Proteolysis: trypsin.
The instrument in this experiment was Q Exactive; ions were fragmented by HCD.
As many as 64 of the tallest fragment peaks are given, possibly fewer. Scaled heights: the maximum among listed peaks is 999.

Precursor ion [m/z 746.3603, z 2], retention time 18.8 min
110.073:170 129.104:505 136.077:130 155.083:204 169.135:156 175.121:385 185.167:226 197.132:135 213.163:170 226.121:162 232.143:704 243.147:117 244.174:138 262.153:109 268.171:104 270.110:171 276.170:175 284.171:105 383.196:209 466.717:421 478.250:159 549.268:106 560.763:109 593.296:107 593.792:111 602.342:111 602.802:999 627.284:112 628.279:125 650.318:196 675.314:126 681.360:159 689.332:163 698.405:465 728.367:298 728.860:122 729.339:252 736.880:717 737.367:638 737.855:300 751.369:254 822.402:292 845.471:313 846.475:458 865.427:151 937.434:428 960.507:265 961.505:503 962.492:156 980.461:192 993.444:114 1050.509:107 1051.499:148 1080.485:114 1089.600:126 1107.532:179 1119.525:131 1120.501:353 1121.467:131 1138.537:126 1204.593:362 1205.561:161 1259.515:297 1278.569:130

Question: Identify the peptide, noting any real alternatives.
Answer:
1. ASEPGLDATTASESR | very strong, 99%

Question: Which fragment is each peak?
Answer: 175.121 (y1), 262.153 (y2), 268.171 (internal-PGL), 270.110 (b3-H2O), 383.196 (internal-PGLD), 549.268 (y5), 593.792 (y12-H2O++), 602.802 (y12++), 650.318 (y6), 737.855 (prec-NH3++), 751.369 (y7), 822.402 (y8), 937.434 (y9), 1050.509 (y10), 1107.532 (y11), 1204.593 (y12)

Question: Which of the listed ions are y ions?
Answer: y1, y2, y5, y6, y7, y8, y9, y10, y11 and y12.

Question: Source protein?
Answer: Inverted formin-2 (INF2, Q27J81), residues 1031 to 1045.

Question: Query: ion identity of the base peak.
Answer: m/z 602.802 corresponds to y12++, i.e. the last 12 residues (PGLDATTASESR), charge 2+.

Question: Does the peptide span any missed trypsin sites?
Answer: No, none.